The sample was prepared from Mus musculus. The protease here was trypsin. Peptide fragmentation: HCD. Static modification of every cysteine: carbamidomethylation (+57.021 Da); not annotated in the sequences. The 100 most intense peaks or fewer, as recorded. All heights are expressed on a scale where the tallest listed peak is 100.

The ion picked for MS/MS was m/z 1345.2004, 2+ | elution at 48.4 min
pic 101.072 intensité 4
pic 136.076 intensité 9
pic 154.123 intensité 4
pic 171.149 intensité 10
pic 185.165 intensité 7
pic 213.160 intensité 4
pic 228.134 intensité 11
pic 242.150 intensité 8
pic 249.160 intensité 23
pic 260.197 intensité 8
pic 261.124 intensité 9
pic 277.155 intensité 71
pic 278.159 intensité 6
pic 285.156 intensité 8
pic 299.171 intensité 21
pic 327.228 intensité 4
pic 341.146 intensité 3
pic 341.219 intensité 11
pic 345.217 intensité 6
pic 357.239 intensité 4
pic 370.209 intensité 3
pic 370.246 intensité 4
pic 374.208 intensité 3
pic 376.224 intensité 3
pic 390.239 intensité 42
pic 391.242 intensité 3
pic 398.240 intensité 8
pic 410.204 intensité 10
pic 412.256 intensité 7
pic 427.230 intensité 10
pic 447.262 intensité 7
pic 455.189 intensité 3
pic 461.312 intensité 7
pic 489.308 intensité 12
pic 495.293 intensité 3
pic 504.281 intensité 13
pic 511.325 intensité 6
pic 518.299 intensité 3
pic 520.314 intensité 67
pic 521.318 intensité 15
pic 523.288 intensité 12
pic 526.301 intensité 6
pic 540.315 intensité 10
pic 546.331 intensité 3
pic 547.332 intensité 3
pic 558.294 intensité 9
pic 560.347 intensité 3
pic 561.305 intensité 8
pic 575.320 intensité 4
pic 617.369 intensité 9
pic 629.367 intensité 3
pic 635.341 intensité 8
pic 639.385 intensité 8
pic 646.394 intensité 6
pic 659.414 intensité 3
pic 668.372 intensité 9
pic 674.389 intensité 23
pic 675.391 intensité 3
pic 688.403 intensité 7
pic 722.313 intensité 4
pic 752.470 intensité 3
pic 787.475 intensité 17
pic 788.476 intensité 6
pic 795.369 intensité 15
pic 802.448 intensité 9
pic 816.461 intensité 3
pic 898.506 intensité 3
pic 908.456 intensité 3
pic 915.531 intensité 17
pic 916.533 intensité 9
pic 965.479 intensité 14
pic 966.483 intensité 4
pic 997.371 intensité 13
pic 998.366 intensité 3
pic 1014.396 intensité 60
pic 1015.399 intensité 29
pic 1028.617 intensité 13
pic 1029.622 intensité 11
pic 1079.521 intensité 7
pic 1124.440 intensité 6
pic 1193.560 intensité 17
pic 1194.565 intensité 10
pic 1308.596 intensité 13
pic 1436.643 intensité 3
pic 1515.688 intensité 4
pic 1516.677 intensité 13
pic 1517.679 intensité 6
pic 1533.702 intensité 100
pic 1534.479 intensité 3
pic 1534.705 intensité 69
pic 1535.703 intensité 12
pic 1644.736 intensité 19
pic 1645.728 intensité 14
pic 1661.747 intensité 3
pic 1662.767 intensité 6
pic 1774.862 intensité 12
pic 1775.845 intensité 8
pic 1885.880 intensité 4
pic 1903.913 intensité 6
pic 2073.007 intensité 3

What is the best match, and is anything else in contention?
IYIVQGLQLQPQDNNGLCDPYIK
Chance of being right: 0.90
Other candidates: -

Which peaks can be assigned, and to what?
y2 = 260.197, y4 = 520.314, y5 = 635.341, y6 = 795.369, y7 = 908.456, y8 = 965.479, y9 = 1079.521, y10 = 1193.560, y11 = 1308.596, y12 = 1436.643, y13 = 1533.702, y18 = 2073.007, b2 = 277.155, b3 = 390.239, b4 = 489.308, b5 = 617.369, b6 = 674.389, b7 = 787.475, b8 = 915.531, b9 = 1028.617, y13-H2O = 1515.688, y13-NH3 = 1516.677, y14-NH3 = 1644.736, y16-NH3 = 1885.880, b8-NH3 = 898.506, a2 = 249.160, a4 = 461.312, a6 = 646.394, int. IV-CO = 185.165, int. IV = 213.160, int. VQ = 228.134, int. LQ = 242.150, int. PY = 261.124, int. VQG = 285.156, int. QGL = 299.171, int. PQD = 341.146, int. IVQ = 341.219, int. QLQ = 370.209, int. PYI = 374.208, int. YIV = 376.224, int. IVQG = 398.240, int. GLQL = 412.256, int. QGLQ = 427.230, int. PQDN = 455.189, int. YIVQ = 504.281, imm Q = 101.072, imm Y = 136.076, b2 M+1 = 278.159, b3 M+1 = 391.242, y4 M+1 = 521.318, b6 M+1 = 675.391, b7 M+1 = 788.476, b8 M+1 = 916.533, y8 M+1 = 966.483, b9 M+1 = 1029.622, y10 M+1 = 1194.565, y13-NH3 M+1 = 1517.679, y13 M+1 = 1534.705, y13 M+2 = 1535.703, y14-NH3 M+1 = 1645.728